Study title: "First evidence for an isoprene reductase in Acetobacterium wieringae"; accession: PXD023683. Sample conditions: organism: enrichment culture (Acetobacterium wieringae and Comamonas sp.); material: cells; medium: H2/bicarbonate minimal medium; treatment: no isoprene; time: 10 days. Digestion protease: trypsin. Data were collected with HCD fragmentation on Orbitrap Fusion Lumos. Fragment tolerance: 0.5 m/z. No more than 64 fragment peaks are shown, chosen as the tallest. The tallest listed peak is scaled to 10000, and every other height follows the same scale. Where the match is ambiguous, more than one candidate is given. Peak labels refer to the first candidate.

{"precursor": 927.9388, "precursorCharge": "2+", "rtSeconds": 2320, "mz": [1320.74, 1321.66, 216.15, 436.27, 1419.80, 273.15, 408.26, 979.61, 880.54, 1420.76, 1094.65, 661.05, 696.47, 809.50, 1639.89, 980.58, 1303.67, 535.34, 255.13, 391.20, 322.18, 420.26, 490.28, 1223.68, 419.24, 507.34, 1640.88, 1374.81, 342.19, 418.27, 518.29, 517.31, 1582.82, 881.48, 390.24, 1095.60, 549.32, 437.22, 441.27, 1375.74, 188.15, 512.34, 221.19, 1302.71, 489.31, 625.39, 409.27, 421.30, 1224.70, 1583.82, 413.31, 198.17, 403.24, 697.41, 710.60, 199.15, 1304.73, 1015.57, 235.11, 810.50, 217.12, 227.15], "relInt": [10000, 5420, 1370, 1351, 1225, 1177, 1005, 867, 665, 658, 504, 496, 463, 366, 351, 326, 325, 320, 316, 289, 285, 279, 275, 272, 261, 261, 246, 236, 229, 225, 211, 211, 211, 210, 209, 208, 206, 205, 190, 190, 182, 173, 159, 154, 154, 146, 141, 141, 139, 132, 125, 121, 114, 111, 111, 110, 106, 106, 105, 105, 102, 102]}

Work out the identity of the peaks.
{"420.26": "y3", "549.32": "y4", "696.47": "y5", "809.50": "y6", "880.54": "y7", "979.61": "y8", "490.28": "y8^2", "1094.65": "y9", "1223.68": "y10", "1320.74": "y11", "661.05": "y11^2", "1419.80": "y12", "1582.82": "y13", "1639.89": "y14", "216.15": "b2", "273.15": "b3", "436.27": "b4", "535.34": "b5", "1302.71": "y11-H2O", "1303.67": "y11-NH3", "198.17": "b2-H2O", "255.13": "b3-H2O", "418.27": "b4-H2O", "419.24": "b4-NH3", "517.31": "b5-H2O", "518.29": "b5-NH3", "188.15": "a2", "408.26": "a4", "507.34": "a5", "437.22": "b4 13C", "697.41": "y5 13C", "810.50": "y6 13C", "881.48": "y7 13C", "980.58": "y8 13C", "1095.60": "y9 13C", "1224.70": "y10 13C", "1304.73": "y11-NH3 13C", "1321.66": "y11 13C", "1420.76": "y12 13C", "1583.82": "y13 13C", "1640.88": "y14 13C"}

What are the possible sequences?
{"NTGYVPEDVALFENMR": "very strong"}

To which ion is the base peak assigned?
You are looking at y11 at m/z 1320.74, which corresponds to the last 11 residues (PEDVALFENMR), charge 1+.

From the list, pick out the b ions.
b2, b3, b4 and b5.

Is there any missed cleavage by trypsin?
Zero missed sites.